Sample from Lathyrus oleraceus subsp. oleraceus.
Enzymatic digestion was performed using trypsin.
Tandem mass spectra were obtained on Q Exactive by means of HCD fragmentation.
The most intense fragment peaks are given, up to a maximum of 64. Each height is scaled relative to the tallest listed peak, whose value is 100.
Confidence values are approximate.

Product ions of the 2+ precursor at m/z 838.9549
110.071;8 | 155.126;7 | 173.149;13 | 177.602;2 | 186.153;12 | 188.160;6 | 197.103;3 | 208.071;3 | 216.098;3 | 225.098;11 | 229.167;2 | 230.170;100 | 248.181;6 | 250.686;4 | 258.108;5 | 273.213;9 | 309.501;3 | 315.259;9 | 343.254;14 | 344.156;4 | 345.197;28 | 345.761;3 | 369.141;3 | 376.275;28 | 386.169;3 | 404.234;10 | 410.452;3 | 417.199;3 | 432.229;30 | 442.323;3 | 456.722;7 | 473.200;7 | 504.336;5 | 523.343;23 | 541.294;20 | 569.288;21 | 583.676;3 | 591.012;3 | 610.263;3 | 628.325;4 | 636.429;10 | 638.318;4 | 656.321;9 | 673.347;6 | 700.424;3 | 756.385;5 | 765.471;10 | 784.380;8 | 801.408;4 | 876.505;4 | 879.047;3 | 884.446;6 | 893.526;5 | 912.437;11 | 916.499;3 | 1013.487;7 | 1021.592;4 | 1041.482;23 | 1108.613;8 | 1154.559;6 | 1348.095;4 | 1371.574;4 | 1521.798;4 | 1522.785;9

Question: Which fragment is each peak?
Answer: 110.071 imm(H), 197.103 int SH-CO, 216.098 int SQ, 225.098 int SH, 230.170 whole tag, 258.108 int QE, 344.156 int SQQ, 345.197 b1, 376.275 y1, 386.169 int QQE, 404.234 a2, 432.229 b2, 456.722 b6(2+), 473.200 int SQQE, 523.343 y2, 541.294 a3, 569.288 b3, 628.325 a4, 636.429 y3, 656.321 b4, 756.385 a5, 765.471 y4, 784.380 b5, 876.505 y5-NH3, 884.446 a6, 893.526 y5, 912.437 b6, 1013.487 a7, 1021.592 y6, 1041.482 b7, 1108.613 y7, 1154.559 b8

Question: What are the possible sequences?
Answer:
- [+229.1629]-DSHSQQEIFK[+229.1629] | almost certain

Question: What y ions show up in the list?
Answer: y1, y2, y3, y4, y5, y6 and y7.

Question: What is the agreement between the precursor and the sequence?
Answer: m/z (calc) = 838.9540; error = +1.0 ppm.